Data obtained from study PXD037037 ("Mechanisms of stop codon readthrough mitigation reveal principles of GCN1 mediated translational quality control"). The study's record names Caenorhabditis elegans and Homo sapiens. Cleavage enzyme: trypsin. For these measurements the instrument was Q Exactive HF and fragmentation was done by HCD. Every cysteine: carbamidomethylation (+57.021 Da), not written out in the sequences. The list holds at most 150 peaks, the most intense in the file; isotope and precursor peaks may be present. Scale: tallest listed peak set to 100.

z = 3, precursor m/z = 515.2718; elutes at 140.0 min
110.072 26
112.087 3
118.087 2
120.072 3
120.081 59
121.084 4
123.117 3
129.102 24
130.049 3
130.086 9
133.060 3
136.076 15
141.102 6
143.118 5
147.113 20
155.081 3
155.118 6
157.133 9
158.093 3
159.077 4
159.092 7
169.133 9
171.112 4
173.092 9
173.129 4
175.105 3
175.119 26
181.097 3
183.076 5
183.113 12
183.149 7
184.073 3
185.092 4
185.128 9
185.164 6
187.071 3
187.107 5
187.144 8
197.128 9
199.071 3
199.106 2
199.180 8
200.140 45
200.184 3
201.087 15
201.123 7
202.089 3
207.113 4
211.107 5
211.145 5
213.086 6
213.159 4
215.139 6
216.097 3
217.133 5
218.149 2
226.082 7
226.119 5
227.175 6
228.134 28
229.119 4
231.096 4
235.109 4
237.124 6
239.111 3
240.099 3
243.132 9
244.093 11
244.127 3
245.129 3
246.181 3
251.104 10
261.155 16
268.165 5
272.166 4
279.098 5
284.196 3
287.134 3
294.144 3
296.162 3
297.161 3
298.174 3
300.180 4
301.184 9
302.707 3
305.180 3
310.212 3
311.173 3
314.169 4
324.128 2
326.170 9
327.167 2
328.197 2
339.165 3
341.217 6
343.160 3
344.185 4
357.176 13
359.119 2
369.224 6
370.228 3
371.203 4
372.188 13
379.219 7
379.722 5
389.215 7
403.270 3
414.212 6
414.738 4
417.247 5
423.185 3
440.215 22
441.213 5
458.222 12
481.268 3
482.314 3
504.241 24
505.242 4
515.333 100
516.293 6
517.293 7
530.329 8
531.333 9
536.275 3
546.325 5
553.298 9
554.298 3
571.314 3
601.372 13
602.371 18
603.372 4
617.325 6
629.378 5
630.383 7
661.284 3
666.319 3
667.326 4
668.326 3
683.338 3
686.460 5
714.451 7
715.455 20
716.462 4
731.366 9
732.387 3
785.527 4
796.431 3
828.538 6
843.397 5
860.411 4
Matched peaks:
200.14  a2
228.13  b2
504.24  y4
129.10  y1-H2O
440.22  b4-H2O
147.11  y1
261.16  y2
357.18  b3
372.19  y3-NH3
458.22  b4
130.09  y1-NH3
553.30  b5-H2O
731.37  y6
389.22  y3
617.33  y5
211.11  b2-NH3
371.20  y3-H2O
505.24  y4 13C
860.41  y7
244.13  y2-NH3
339.17  b3-H2O
554.30  b5-H2O 13C
343.16  int(NID)
Candidate peptides:
1. NIETILENIDQNK 99%
Modified residues: none
Intensity explained: 25%
Protein: Flap endonuclease 1 (crn-1, Q9N3T2)
Location: 255-267
Measured neutral mass: 1542.794 Da